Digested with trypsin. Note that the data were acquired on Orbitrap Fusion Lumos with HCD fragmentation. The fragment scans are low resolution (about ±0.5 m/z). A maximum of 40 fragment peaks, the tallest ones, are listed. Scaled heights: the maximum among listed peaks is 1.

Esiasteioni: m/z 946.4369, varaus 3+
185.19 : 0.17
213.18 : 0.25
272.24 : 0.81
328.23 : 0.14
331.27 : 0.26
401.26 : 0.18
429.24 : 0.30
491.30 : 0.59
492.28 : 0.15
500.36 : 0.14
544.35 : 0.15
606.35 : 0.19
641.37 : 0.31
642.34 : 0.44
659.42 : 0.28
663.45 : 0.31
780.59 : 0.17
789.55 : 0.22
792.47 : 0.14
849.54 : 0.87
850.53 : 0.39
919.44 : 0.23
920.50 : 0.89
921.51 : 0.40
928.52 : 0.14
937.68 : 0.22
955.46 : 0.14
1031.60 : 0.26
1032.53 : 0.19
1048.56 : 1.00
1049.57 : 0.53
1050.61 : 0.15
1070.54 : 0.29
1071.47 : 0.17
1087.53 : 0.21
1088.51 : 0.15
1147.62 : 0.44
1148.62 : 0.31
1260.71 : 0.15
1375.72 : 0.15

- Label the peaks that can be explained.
  y2 +PR = 272.24, y3 +E = 401.26, y4 +V = 500.36, y5 +Y = 663.45, y6 +E = 792.47, y7 +G = 849.54, y8 +A = 920.50, y9 +Q = 1048.56, y10 +V = 1147.62, y11 +L = 1260.71, y12 +D = 1375.72, b5 = 544.35, b6 +D = 659.42, b10 = 1087.53, b14(2+) = 789.55, y9-NH3 = 1031.60, b6-NH3 = 642.34, b9-NH3 = 955.46, b10-NH3 = 1070.54, b14-H2O(2+) = 780.59, b6-H2O or b12-H2O(2+) = 641.37, y7 iso1 = 850.53, y8 iso1 = 921.51, y9-NH3 iso1 = 1032.53, y9 iso1 = 1049.57, b10-NH3 iso1 = 1071.47, b10 iso1 = 1088.51, y10 iso1 = 1148.62

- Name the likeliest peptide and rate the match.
  QGKETDPSEDPDYDLVQAGEYVEPR
Chance of being right: 0.99

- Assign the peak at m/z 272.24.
  At m/z 272.24 the ion is y2, which denotes the last 2 residues (PR), charge 1+.

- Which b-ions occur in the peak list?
  b5, b6, b10 and b14.

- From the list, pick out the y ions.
  y2, y3, y4, y5, y6, y7, y8, y9, y10, y11 and y12.